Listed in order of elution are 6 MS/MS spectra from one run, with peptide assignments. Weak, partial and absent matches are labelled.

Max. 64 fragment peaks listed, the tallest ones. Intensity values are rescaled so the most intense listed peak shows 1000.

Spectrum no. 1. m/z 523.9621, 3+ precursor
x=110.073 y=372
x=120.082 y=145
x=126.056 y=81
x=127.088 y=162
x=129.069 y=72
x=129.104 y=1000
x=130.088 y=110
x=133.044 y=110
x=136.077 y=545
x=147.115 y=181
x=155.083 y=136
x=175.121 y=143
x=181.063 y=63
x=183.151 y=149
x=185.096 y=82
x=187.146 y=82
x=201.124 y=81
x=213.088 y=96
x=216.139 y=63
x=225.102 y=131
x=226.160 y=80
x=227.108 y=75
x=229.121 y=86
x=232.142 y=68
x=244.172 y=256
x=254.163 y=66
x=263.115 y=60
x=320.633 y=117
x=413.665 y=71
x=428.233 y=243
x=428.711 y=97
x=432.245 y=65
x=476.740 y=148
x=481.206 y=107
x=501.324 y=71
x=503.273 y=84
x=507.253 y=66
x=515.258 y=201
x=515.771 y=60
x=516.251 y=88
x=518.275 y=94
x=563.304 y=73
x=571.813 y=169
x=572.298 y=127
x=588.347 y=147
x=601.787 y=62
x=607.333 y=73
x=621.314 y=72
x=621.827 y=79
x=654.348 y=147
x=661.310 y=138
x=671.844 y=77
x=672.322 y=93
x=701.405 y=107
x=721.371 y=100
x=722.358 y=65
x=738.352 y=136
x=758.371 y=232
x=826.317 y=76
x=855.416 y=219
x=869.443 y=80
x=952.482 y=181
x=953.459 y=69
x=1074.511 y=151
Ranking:
#1 KVEAPETNIDKTPK (prob. 90%)
Calculated mass: 1568.8410 Da | Backbone bonds with an ion: 9 of 13 | Measured neutral mass: 1568.864 Da
Peak identities:
x=110.073 y=372 [?]
x=120.082 y=145 [?]
x=126.056 y=81 [?]
x=127.088 y=162 [?]
x=129.069 y=72 [?]
x=129.104 y=1000 [y1-H2O]
x=130.088 y=110 [y1-NH3]
x=133.044 y=110 [?]
x=136.077 y=545 [?]
x=147.115 y=181 [y1]
x=155.083 y=136 [?]
x=175.121 y=143 [?]
x=181.063 y=63 [?]
x=183.151 y=149 [?]
x=185.096 y=82 [?]
x=187.146 y=82 [?]
x=201.124 y=81 [?]
x=213.088 y=96 [?]
x=216.139 y=63 [?]
x=225.102 y=131 [?]
x=226.160 y=80 [?]
x=227.108 y=75 [?]
x=229.121 y=86 [?]
x=232.142 y=68 [?]
x=244.172 y=256 [y2]
x=254.163 y=66 [?]
x=263.115 y=60 [?]
x=320.633 y=117 [?]
x=413.665 y=71 [?]
x=428.233 y=243 [?]
x=428.711 y=97 [?]
x=432.245 y=65 [?]
x=476.740 y=148 [?]
x=481.206 y=107 [?]
x=501.324 y=71 [?]
x=503.273 y=84 [?]
x=507.253 y=66 [?]
x=515.258 y=201 [?]
x=515.771 y=60 [?]
x=516.251 y=88 [?]
x=518.275 y=94 [precursor-NH3^3]
x=563.304 y=73 [y10-NH3^2]
x=571.813 y=169 [y10^2]
x=572.298 y=127 [?]
x=588.347 y=147 [y5]
x=601.787 y=62 [?]
x=607.333 y=73 [y11^2]
x=621.314 y=72 [?]
x=621.827 y=79 [?]
x=654.348 y=147 [b6]
x=661.310 y=138 [?]
x=671.844 y=77 [y12^2]
x=672.322 y=93 [?]
x=701.405 y=107 [?]
x=721.371 y=100 [y13^2]
x=722.358 y=65 [?]
x=738.352 y=136 [?]
x=758.371 y=232 [?]
x=826.317 y=76 [?]
x=855.416 y=219 [?]
x=869.443 y=80 [b8]
x=952.482 y=181 [?]
x=953.459 y=69 [?]
x=1074.511 y=151 [?]

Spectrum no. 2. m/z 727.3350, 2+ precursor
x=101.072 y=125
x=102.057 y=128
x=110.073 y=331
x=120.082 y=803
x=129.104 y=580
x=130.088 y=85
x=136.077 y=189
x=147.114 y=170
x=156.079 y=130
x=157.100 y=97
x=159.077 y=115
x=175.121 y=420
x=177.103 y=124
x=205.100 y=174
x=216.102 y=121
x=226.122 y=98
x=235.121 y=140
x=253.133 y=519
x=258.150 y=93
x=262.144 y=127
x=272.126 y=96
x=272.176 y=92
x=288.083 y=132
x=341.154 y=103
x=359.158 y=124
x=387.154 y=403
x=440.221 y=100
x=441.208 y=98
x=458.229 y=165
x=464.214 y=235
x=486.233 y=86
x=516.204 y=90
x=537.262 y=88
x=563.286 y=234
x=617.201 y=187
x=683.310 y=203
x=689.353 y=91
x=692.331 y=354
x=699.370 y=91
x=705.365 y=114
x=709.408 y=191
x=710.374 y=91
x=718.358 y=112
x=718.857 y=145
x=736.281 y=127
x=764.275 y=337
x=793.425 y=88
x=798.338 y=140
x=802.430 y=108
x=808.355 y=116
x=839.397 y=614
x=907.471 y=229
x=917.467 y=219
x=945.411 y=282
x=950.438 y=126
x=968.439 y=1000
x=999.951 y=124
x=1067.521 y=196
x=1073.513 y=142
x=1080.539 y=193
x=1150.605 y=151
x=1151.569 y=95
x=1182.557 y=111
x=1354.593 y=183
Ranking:
#1 VGDDVEFEVSSDR (prob. 99%)
Calculated mass: 1452.6369 Da | Backbone bonds with an ion: 10 of 12 | Measured neutral mass: 1452.655 Da
Peak identities:
x=101.072 y=125 [?]
x=102.057 y=128 [imm(E)]
x=110.073 y=331 [?]
x=120.082 y=803 [imm(F)]
x=129.104 y=580 [a2]
x=130.088 y=85 [?]
x=136.077 y=189 [?]
x=147.114 y=170 [?]
x=156.079 y=130 [?]
x=157.100 y=97 [b2]
x=159.077 y=115 [?]
x=175.121 y=420 [y1]
x=177.103 y=124 [?]
x=205.100 y=174 [?]
x=216.102 y=121 [?]
x=226.122 y=98 [?]
x=235.121 y=140 [?]
x=253.133 y=519 [?]
x=258.150 y=93 [?]
x=262.144 y=127 [?]
x=272.126 y=96 [b3]
x=272.176 y=92 [?]
x=288.083 y=132 [int GDD]
x=341.154 y=103 [?]
x=359.158 y=124 [a4]
x=387.154 y=403 [b4]
x=440.221 y=100 [?]
x=441.208 y=98 [?]
x=458.229 y=165 [a5]
x=464.214 y=235 [y4]
x=486.233 y=86 [b5]
x=516.204 y=90 [?]
x=537.262 y=88 [?]
x=563.286 y=234 [y5]
x=617.201 y=187 [?]
x=683.310 y=203 [?]
x=689.353 y=91 [?]
x=692.331 y=354 [y6]
x=699.370 y=91 [?]
x=705.365 y=114 [?]
x=709.408 y=191 [?]
x=710.374 y=91 [?]
x=718.358 y=112 [?]
x=718.857 y=145 [?]
x=736.281 y=127 [?]
x=764.275 y=337 [?]
x=793.425 y=88 [?]
x=798.338 y=140 [?]
x=802.430 y=108 [?]
x=808.355 y=116 [?]
x=839.397 y=614 [y7]
x=907.471 y=229 [?]
x=917.467 y=219 [?]
x=945.411 y=282 [?]
x=950.438 y=126 [y8-H2O]
x=968.439 y=1000 [y8]
x=999.951 y=124 [?]
x=1067.521 y=196 [y9]
x=1073.513 y=142 [?]
x=1080.539 y=193 [?]
x=1150.605 y=151 [?]
x=1151.569 y=95 [?]
x=1182.557 y=111 [y10]
x=1354.593 y=183 [y12]

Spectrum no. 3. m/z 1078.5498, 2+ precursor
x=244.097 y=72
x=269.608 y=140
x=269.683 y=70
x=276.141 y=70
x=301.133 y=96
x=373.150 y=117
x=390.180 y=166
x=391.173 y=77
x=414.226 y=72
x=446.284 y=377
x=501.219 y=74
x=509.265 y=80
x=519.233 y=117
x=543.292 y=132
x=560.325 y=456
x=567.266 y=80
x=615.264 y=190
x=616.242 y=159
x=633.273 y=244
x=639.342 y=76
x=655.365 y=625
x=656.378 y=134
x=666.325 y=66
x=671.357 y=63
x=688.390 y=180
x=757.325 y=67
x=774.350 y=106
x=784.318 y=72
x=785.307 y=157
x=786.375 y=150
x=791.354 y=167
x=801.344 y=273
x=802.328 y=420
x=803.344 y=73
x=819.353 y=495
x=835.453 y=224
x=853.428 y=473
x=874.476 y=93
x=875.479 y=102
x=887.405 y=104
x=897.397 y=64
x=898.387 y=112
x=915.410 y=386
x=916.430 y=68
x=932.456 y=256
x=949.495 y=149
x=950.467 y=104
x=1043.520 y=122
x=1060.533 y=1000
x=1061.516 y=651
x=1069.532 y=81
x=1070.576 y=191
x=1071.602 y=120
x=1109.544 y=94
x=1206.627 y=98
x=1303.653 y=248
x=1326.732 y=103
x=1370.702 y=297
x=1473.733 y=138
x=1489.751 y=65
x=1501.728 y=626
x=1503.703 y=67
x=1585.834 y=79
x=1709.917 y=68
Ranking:
#1 GGRPNEIEPPPPEMPPWQK (prob. 60%)
Measured neutral mass: 2155.085 Da
Peak identities:
x=244.097 y=72 [?]
x=269.608 y=140 [?]
x=269.683 y=70 [?]
x=276.141 y=70 [?]
x=301.133 y=96 [?]
x=373.150 y=117 [?]
x=390.180 y=166 [?]
x=391.173 y=77 [?]
x=414.226 y=72 [?]
x=446.284 y=377 [?]
x=501.219 y=74 [?]
x=509.265 y=80 [?]
x=519.233 y=117 [?]
x=543.292 y=132 [?]
x=560.325 y=456 [?]
x=567.266 y=80 [?]
x=615.264 y=190 [?]
x=616.242 y=159 [?]
x=633.273 y=244 [?]
x=639.342 y=76 [?]
x=655.365 y=625 [y5]
x=656.378 y=134 [?]
x=666.325 y=66 [?]
x=671.357 y=63 [?]
x=688.390 y=180 [?]
x=757.325 y=67 [?]
x=774.350 y=106 [?]
x=784.318 y=72 [?]
x=785.307 y=157 [?]
x=786.375 y=150 [?]
x=791.354 y=167 [?]
x=801.344 y=273 [?]
x=802.328 y=420 [?]
x=803.344 y=73 [?]
x=819.353 y=495 [?]
x=835.453 y=224 [?]
x=853.428 y=473 [b8]
x=874.476 y=93 [?]
x=875.479 y=102 [?]
x=887.405 y=104 [?]
x=897.397 y=64 [?]
x=898.387 y=112 [?]
x=915.410 y=386 [?]
x=916.430 y=68 [?]
x=932.456 y=256 [b9-H2O]
x=949.495 y=149 [?]
x=950.467 y=104 [b9]
x=1043.520 y=122 [?]
x=1060.533 y=1000 [?]
x=1061.516 y=651 [?]
x=1069.532 y=81 [precursor-H2O^2]
x=1070.576 y=191 [?]
x=1071.602 y=120 [?]
x=1109.544 y=94 [y9]
x=1206.627 y=98 [y10]
x=1303.653 y=248 [y11]
x=1326.732 y=103 [?]
x=1370.702 y=297 [b13]
x=1473.733 y=138 [a14]
x=1489.751 y=65 [?]
x=1501.728 y=626 [b14]
x=1503.703 y=67 [?]
x=1585.834 y=79 [?]
x=1709.917 y=68 [?]

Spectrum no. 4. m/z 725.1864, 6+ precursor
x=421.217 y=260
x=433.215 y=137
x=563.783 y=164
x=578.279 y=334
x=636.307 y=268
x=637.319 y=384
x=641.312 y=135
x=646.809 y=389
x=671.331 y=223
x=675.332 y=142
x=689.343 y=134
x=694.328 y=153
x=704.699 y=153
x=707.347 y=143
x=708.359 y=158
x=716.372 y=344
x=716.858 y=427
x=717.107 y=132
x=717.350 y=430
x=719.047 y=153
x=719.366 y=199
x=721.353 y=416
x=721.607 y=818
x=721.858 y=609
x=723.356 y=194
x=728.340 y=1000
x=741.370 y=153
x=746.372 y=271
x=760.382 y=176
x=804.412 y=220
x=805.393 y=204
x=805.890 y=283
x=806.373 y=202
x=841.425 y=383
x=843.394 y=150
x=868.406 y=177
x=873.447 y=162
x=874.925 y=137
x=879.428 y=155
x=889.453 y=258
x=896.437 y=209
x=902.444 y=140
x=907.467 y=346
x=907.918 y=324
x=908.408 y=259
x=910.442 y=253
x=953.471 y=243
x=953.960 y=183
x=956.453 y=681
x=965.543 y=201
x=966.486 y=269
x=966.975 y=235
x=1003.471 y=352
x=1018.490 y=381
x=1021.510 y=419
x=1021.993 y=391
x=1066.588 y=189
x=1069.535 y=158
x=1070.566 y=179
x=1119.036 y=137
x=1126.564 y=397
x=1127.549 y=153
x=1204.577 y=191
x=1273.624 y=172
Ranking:
#1 SVPGITSTPHPMDHPSAFYSPPHNGLLTDHHESLDNDVAR (prob. 60%)
Measured neutral mass: 4345.075 Da
Peak identities:
x=421.217 y=260 [?]
x=433.215 y=137 [?]
x=563.783 y=164 [?]
x=578.279 y=334 [y10^2]
x=636.307 y=268 [?]
x=637.319 y=384 [?]
x=641.312 y=135 [?]
x=646.809 y=389 [y11^2]
x=671.331 y=223 [y6-H2O]
x=675.332 y=142 [?]
x=689.343 y=134 [?]
x=694.328 y=153 [?]
x=704.699 y=153 [?]
x=707.347 y=143 [?]
x=708.359 y=158 [?]
x=716.372 y=344 [?]
x=716.858 y=427 [?]
x=717.107 y=132 [?]
x=717.350 y=430 [?]
x=719.047 y=153 [?]
x=719.366 y=199 [?]
x=721.353 y=416 [?]
x=721.607 y=818 [?]
x=721.858 y=609 [?]
x=723.356 y=194 [?]
x=728.340 y=1000 [?]
x=741.370 y=153 [?]
x=746.372 y=271 [y20^3]
x=760.382 y=176 [?]
x=804.412 y=220 [?]
x=805.393 y=204 [?]
x=805.890 y=283 [?]
x=806.373 y=202 [?]
x=841.425 y=383 [?]
x=843.394 y=150 [?]
x=868.406 y=177 [?]
x=873.447 y=162 [?]
x=874.925 y=137 [?]
x=879.428 y=155 [?]
x=889.453 y=258 [y8]
x=896.437 y=209 [y16^2]
x=902.444 y=140 [y24^3]
x=907.467 y=346 [?]
x=907.918 y=324 [?]
x=908.408 y=259 [?]
x=910.442 y=253 [?]
x=953.471 y=243 [y17^2]
x=953.960 y=183 [?]
x=956.453 y=681 [?]
x=965.543 y=201 [?]
x=966.486 y=269 [?]
x=966.975 y=235 [?]
x=1003.471 y=352 [?]
x=1018.490 y=381 [y9]
x=1021.510 y=419 [?]
x=1021.993 y=391 [y18^2]
x=1066.588 y=189 [?]
x=1069.535 y=158 [?]
x=1070.566 y=179 [?]
x=1119.036 y=137 [y20^2]
x=1126.564 y=397 [?]
x=1127.549 y=153 [?]
x=1204.577 y=191 [?]
x=1273.624 y=172 [?]

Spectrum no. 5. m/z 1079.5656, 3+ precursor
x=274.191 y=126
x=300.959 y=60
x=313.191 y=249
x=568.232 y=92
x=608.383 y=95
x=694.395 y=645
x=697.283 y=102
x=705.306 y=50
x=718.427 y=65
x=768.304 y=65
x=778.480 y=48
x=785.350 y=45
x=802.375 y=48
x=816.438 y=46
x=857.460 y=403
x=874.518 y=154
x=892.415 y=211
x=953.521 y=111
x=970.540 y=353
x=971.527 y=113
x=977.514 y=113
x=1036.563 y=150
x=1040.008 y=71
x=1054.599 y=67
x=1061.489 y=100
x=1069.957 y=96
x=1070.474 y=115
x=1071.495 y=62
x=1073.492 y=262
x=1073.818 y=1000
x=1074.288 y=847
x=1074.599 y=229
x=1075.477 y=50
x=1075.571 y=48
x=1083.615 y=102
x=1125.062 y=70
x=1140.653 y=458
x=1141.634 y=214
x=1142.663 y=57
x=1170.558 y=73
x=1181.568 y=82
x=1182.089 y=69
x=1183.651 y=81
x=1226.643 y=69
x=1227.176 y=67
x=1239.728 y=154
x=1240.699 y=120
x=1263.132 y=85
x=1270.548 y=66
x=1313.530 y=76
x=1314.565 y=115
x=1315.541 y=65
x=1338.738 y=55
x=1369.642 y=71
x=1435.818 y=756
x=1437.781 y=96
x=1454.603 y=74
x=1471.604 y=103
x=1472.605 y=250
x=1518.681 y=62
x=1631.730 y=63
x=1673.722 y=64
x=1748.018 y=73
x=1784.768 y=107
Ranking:
#1 QPTEEEASSKEDSAPSKPVVGIIYPPPEVR (prob. 90%)
Calculated mass: 3235.6249 Da | Backbone bonds with an ion: 12 of 29 | Measured neutral mass: 3235.675 Da
Peak identities:
x=274.191 y=126 [y2]
x=300.959 y=60 [?]
x=313.191 y=249 [int PSK]
x=568.232 y=92 [b5-NH3]
x=608.383 y=95 [int PSKPVV]
x=694.395 y=645 [y6]
x=697.283 y=102 [b6-NH3]
x=705.306 y=50 [?]
x=718.427 y=65 [y13^2]
x=768.304 y=65 [b7-NH3]
x=778.480 y=48 [?]
x=785.350 y=45 [b7]
x=802.375 y=48 [?]
x=816.438 y=46 [?]
x=857.460 y=403 [y7]
x=874.518 y=154 [y16^2]
x=892.415 y=211 [b17-H2O^2]
x=953.521 y=111 [y8-NH3]
x=970.540 y=353 [y8]
x=971.527 y=113 [?]
x=977.514 y=113 [?]
x=1036.563 y=150 [?]
x=1040.008 y=71 [b20-H2O^2]
x=1054.599 y=67 [?]
x=1061.489 y=100 [?]
x=1069.957 y=96 [?]
x=1070.474 y=115 [b10-NH3]
x=1071.495 y=62 [?]
x=1073.492 y=262 [?]
x=1073.818 y=1000 [?]
x=1074.288 y=847 [?]
x=1074.599 y=229 [?]
x=1075.477 y=50 [?]
x=1075.571 y=48 [y20^2]
x=1083.615 y=102 [y9]
x=1125.062 y=70 [b22-H2O^2]
x=1140.653 y=458 [y10]
x=1141.634 y=214 [?]
x=1142.663 y=57 [?]
x=1170.558 y=73 [?]
x=1181.568 y=82 [?]
x=1182.089 y=69 [b23-NH3^2]
x=1183.651 y=81 [?]
x=1226.643 y=69 [y23^2]
x=1227.176 y=67 [?]
x=1239.728 y=154 [y11]
x=1240.699 y=120 [?]
x=1263.132 y=85 [b24-H2O^2]
x=1270.548 y=66 [?]
x=1313.530 y=76 [?]
x=1314.565 y=115 [b12-NH3]
x=1315.541 y=65 [?]
x=1338.738 y=55 [?]
x=1369.642 y=71 [?]
x=1435.818 y=756 [y13]
x=1437.781 y=96 [?]
x=1454.603 y=74 [?]
x=1471.604 y=103 [b14-H2O]
x=1472.605 y=250 [b14-NH3]
x=1518.681 y=62 [?]
x=1631.730 y=63 [?]
x=1673.722 y=64 [b16]
x=1748.018 y=73 [y16]
x=1784.768 y=107 [b17-NH3]

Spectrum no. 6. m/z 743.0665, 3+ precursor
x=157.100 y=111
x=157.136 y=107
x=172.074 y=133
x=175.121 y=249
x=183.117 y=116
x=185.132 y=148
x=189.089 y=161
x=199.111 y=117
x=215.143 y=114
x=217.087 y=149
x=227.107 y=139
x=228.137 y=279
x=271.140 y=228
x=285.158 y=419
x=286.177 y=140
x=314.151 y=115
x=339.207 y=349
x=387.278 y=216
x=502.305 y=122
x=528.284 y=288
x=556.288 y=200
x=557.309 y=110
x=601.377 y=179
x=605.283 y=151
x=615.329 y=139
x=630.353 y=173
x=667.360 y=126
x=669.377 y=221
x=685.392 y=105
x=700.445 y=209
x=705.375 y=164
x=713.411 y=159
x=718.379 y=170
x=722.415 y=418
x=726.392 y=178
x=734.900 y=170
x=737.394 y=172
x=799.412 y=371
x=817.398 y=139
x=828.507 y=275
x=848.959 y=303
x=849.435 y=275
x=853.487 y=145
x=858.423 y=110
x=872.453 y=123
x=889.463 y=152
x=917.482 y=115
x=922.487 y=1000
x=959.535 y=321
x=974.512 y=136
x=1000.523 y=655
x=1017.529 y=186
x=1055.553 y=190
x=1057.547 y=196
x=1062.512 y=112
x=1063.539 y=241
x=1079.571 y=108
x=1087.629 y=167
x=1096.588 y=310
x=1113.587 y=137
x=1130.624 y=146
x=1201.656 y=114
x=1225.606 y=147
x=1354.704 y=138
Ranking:
#1 INGVFVDKEEHMQVVDLVR (prob. 99%)
Calculated mass: 2226.1467 Da | Backbone bonds with an ion: 15 of 18 | Measured neutral mass: 2226.178 Da
Peak identities:
x=157.100 y=111 [int GV]
x=157.136 y=107 [?]
x=172.074 y=133 [int NG]
x=175.121 y=249 [y1]
x=183.117 y=116 [?]
x=185.132 y=148 [?]
x=189.089 y=161 [?]
x=199.111 y=117 [?]
x=215.143 y=114 [?]
x=217.087 y=149 [?]
x=227.107 y=139 [?]
x=228.137 y=279 [b2]
x=271.140 y=228 [?]
x=285.158 y=419 [b3]
x=286.177 y=140 [?]
x=314.151 y=115 [?]
x=339.207 y=349 [?]
x=387.278 y=216 [y3]
x=502.305 y=122 [y4]
x=528.284 y=288 [?]
x=556.288 y=200 [?]
x=557.309 y=110 [?]
x=601.377 y=179 [y5]
x=605.283 y=151 [?]
x=615.329 y=139 [?]
x=630.353 y=173 [?]
x=667.360 y=126 [y17^3]
x=669.377 y=221 [?]
x=685.392 y=105 [?]
x=700.445 y=209 [y6]
x=705.375 y=164 [y18^3]
x=713.411 y=159 [?]
x=718.379 y=170 [?]
x=722.415 y=418 [?]
x=726.392 y=178 [?]
x=734.900 y=170 [?]
x=737.394 y=172 [precursor-NH3^3]
x=799.412 y=371 [y13^2]
x=817.398 y=139 [?]
x=828.507 y=275 [y7]
x=848.959 y=303 [y14^2]
x=849.435 y=275 [?]
x=853.487 y=145 [?]
x=858.423 y=110 [?]
x=872.453 y=123 [?]
x=889.463 y=152 [?]
x=917.482 y=115 [?]
x=922.487 y=1000 [y15^2]
x=959.535 y=321 [y8]
x=974.512 y=136 [?]
x=1000.523 y=655 [y17^2]
x=1017.529 y=186 [?]
x=1055.553 y=190 [?]
x=1057.547 y=196 [y18^2]
x=1062.512 y=112 [?]
x=1063.539 y=241 [?]
x=1079.571 y=108 [y9-NH3]
x=1087.629 y=167 [?]
x=1096.588 y=310 [y9]
x=1113.587 y=137 [b10-H2O]
x=1130.624 y=146 [?]
x=1201.656 y=114 [?]
x=1225.606 y=147 [?]
x=1354.704 y=138 [y11]

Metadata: Source organism: Homo sapiens. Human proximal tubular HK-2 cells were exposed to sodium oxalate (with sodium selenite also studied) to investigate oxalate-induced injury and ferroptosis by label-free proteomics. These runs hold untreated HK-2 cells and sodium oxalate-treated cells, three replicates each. Sample details: strain: HK-2; material: cells. The protease here was trypsin. Tandem mass spectra were obtained on Q Exactive by means of HCD fragmentation.